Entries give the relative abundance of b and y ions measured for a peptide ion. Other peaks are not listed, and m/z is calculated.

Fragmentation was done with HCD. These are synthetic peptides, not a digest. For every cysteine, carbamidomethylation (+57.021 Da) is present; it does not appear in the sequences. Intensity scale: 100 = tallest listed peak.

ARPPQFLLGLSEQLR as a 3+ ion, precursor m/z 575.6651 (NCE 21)
175.1190	8	y1
228.1455	4	b2
273.1557	1	y4++
275.6584	3	b5++
288.2030	4	y2
316.6718	6	y5++
349.1927	14	b6++
373.2138	10	y6++
401.7245	7	y7++
405.7347	67	b7++
416.2616	10	y3
458.2665	20	y8++
462.2767	100	b8++
490.7874	42	b9++
514.8086	5	y9++
545.3042	25	y4
547.3295	52	b10++
550.3096	9	b5
588.3428	2	y10++
590.8455	17	b11++
632.3362	74	y5
655.3668	3	b12++
697.3780	20	b6
719.3961	4	b13++
745.4203	19	y6
749.4248	6	y13++
775.9381	4	b14++
802.4418	97	y7
810.4621	31	b7
915.5258	31	y8
923.5461	12	b8
980.5676	16	b9
1028.6099	2	y9
1093.6517	2	b10
1175.6783	1	y10

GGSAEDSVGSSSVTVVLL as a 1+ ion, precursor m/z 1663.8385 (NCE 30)
517.1889	50	b6
703.2893	100	b8
847.3428	64	b10
1021.4069	38	b12
1120.4753	87	b13
1221.5229	75	b14
1320.5914	87	b15
1419.6598	95	b16

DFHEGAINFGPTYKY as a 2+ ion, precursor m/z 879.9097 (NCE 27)
182.0812	2	y1
263.1026	1	b2
310.1761	36	y2
400.1616	71	b3
473.2395	14	y3
529.2042	49	b4
544.7434	3	b10++
574.2871	2	y4
586.2256	16	b5
593.2698	1	b11++
643.7936	4	b12++
657.2627	37	b6
671.3399	21	y5
725.3253	2	b13++
728.3614	27	y6
748.8621	100	y13++
770.3468	29	b7
789.3728	7	b14++
822.3963	31	y14++
875.4298	16	y7
884.3897	20	b8
989.4727	29	y8
1031.4581	23	b9
1088.4796	18	b10
1102.5568	17	y9
1173.5939	8	y10
1185.5323	1	b11
1230.6154	43	y11
1286.5801	9	b12
1359.6580	22	y12
1449.6433	5	b13

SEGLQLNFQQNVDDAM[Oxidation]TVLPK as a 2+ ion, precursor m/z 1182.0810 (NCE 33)
147.1128	15	y1
217.0819	19	b2
244.1656	100	y2
274.1034	57	b3
357.2496	53	y3
387.1874	29	b4
456.3181	8	y4
515.2460	23	b5
557.3657	13	y5
628.3301	16	b6
704.4011	7	y6
742.3730	9	b7
775.4382	12	y7
889.4414	10	b8
890.4652	18	y8
1005.4921	17	y9
1017.5000	4	b9
1104.5605	8	y10
1218.6035	16	y11
1346.6620	9	y12
1358.6699	4	b12
1474.7206	9	y13
1588.7238	3	b14
1621.7891	10	y14
1735.8319	8	y15
1848.9160	3	y16

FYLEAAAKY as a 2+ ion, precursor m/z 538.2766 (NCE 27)
182.0812	10	y1
310.1761	15	y2
311.1390	58	b2
381.2133	8	y3
383.2107	4	y7++
424.2231	8	b3
447.7396	1	b8++
452.2504	9	y4
464.7424	2	y8++
523.2875	24	y5
553.2657	3	b4
624.3028	2	b5
652.3301	39	y6
695.3399	4	b6
765.4141	100	y7
894.4720	1	b8
928.4775	18	y8

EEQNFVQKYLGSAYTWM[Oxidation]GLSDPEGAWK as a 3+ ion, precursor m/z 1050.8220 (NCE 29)
147.1128	12	y1
259.0925	4	b2
333.1921	28	y2
387.1510	4	b3
404.2292	6	y3
461.2507	19	y4
603.7766	4	y11++
640.3195	4	b10++
648.2624	17	b5
668.8303	4	b11++
687.3461	100	y6
696.8163	10	y12++
712.3463	3	b12++
747.3308	13	b6
747.3401	13	y13++
747.8648	3	b13++
802.3730	22	y7
829.3965	5	b14++
875.3893	7	b7
889.4050	45	y8
1002.4891	12	y9
1003.4843	8	b8
1059.5105	68	y10
1131.5304	3	b19++
1138.5382	4	y20++
1166.5476	11	b9
1202.5675	4	y21++
1206.5459	29	y11
1279.6317	13	b10
1325.6360	4	y23++
1382.6575	4	y24++
1392.6252	16	y12
1493.6730	10	y13
1657.7856	6	b14

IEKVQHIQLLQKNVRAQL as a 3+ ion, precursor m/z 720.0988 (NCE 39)
132.1019	50	y1
243.1339	57	b2
260.1605	10	y2
368.2110	17	b6++
371.2289	13	b3
470.2973	36	b4
487.2987	29	y4
586.3671	28	y5
700.4100	99	y6
712.4408	12	y12++
735.4148	26	b6
780.9703	13	y13++
828.5050	97	y7
848.4988	15	b7
956.5636	100	y8
958.5812	13	y16++
1069.6477	73	y9
1182.7317	58	y10
1310.7903	82	y11
1423.8744	27	y12

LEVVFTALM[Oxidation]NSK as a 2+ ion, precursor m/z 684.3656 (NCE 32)
147.1128	1	y1
234.1448	2	y2
243.1339	100	b2
342.2024	46	b3
348.1878	9	y3
441.2708	5	b4
464.2339	2	y8++
495.2232	10	y4
588.3392	1	b5
608.3073	12	y5
679.3444	17	y6
689.3868	1	b6
780.3920	27	y7
927.4604	47	y8
1026.5288	22	y9
1125.5973	12	y10
1254.6399	1	y11

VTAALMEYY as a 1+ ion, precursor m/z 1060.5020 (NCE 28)
182.0812	13	y1
201.1234	10	b2
272.1605	20	b3
343.1976	100	b4
345.1445	54	y2
456.2816	100	b5
587.3221	59	b6
605.2276	14	y4
716.3647	72	b7
718.3116	7	y5
789.3488	1	y6
860.3859	1	y7
879.4280	22	b8

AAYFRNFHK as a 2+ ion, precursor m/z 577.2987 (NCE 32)
143.0815	16	b2
147.1128	100	y1
284.1717	28	y2
306.1448	13	b3
431.2401	4	y3
504.2459	33	b8++
506.2616	29	y7++
541.7802	21	y8++
609.3143	14	b5
701.3842	15	y5
723.3573	32	b6
848.4526	41	y6
870.4257	94	b7
1007.4846	65	b8
1011.5159	29	y7
1082.5530	5	y8

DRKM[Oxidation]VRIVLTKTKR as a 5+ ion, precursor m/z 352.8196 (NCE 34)
136.5713	1	b2++
152.1106	2	y2++
175.1190	77	y1
200.6188	1	b3++
202.6344	17	y3++
266.6819	10	y4++
268.1499	3	b6+++
272.1353	15	b2
274.1365	1	b4++
303.2139	52	y2
305.8446	2	b7+++
317.2057	39	y5++
338.8674	2	b8+++
372.2521	7	y9+++
373.7478	24	y6++
400.2303	17	b3
401.7213	19	b6++
404.2616	100	y3
405.2750	36	y10+++
423.2820	7	y7++
454.2867	3	y11+++
458.2633	8	b7++
479.8240	3	y8++
507.7975	21	b8++
532.3566	34	y4
564.3395	7	b9++
633.4042	22	y5
746.4883	4	y6